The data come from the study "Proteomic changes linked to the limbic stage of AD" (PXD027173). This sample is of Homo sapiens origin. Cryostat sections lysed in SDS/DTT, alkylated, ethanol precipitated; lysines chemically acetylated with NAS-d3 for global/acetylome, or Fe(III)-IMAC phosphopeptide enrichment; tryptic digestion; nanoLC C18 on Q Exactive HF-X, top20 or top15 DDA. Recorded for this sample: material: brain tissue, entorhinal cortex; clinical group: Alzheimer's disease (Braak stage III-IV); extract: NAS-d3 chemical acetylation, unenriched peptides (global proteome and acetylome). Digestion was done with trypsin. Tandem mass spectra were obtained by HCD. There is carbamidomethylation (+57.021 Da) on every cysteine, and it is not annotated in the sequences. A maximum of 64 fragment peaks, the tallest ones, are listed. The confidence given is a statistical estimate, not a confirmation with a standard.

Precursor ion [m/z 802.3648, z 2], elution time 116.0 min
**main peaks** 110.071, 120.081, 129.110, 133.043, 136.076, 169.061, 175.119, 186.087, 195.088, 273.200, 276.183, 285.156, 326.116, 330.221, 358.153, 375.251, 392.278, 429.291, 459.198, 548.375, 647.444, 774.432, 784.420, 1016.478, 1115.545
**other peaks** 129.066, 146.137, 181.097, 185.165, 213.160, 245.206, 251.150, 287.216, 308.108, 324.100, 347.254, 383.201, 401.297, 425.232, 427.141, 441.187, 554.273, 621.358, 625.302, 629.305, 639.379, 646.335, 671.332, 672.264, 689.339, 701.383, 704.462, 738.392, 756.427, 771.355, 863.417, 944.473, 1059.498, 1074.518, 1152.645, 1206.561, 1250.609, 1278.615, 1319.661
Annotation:
ion	m/z
y2 +CF	326.116
b5	625.302
b6 +L	738.392
b8 +YD	1016.478
b9 +V	1115.545
b10 +Y	1278.615
y2-H2O	308.108
a10	1250.609
imm(F)	120.081
imm(C(cam))	133.043
imm(Y)	136.076
Peptide: RNPQELYDVYCF 75%
Precursor neutral mass: 1602.715 Da